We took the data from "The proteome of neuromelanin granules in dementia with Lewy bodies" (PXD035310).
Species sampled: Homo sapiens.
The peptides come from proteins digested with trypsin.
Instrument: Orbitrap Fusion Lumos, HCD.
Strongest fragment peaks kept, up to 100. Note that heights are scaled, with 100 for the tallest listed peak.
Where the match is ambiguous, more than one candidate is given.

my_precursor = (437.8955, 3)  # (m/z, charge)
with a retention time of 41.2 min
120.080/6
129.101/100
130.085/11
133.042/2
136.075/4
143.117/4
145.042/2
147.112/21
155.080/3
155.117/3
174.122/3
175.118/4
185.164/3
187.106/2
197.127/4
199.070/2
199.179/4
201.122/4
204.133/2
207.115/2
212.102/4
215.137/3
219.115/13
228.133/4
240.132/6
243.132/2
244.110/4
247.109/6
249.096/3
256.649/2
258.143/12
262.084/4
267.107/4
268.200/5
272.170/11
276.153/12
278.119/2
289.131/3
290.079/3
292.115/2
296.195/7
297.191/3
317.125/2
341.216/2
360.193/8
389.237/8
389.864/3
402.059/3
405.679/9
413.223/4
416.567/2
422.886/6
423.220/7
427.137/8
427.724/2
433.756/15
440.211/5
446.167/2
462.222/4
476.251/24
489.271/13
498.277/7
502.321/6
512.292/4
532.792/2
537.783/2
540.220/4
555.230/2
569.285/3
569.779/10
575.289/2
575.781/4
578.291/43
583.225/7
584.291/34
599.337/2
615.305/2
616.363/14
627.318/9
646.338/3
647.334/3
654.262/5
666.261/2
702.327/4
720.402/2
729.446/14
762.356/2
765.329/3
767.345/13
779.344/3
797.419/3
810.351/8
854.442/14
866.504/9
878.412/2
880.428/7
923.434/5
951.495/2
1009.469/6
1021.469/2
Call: (cam)-VC(cam)EHLNLLEK [fairly confident, 90%]
PTMs: carbamidomethylation on the N-terminus and carbamidomethylation on C2
Error: -0.5 ppm
Intensity explained: 55%
Cleavages seen: 9 of 9
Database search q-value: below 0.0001
Precursor neutral mass: 1310.665 Da
Stretches of unproven order: none
Fragment ions: 129.10 is a(1), 130.09 is y(1)-NH3, 133.04 is immonium C(cam), 147.11 is y(1), 215.14 is internal LE-CO, 228.13 is internal LN, 243.13 is internal LE, 249.10 is internal EH-H2O, 258.14 is y(2)-H2O, 262.08 is internal C(cam)E-CO, 267.11 is internal EH, 276.15 is y(2), 289.13 is a(2), 290.08 is internal C(cam)E, 292.12 is b(4) 2+, 317.13 is b(2), 341.22 is internal LNL, 389.24 is y(3), 405.68 is b(6) 2+, 427.14 is internal C(cam)EH, 433.76 is y(7) 2+, 446.17 is b(3), 462.22 is b(7) 2+, 489.27 is y(8)-H2O 2+, 498.28 is y(8) 2+, 502.32 is y(4), 540.22 is internal C(cam)EHL, 555.23 is a(4), 569.29 is y(9)-H2O 2+, 569.78 is y(9)-NH3 2+, 578.29 is y(9) 2+, 583.23 is b(4), 599.34 is y(5)-NH3, 616.36 is y(5), 729.45 is y(6), 810.35 is b(6), 866.50 is y(7), 923.43 is b(7)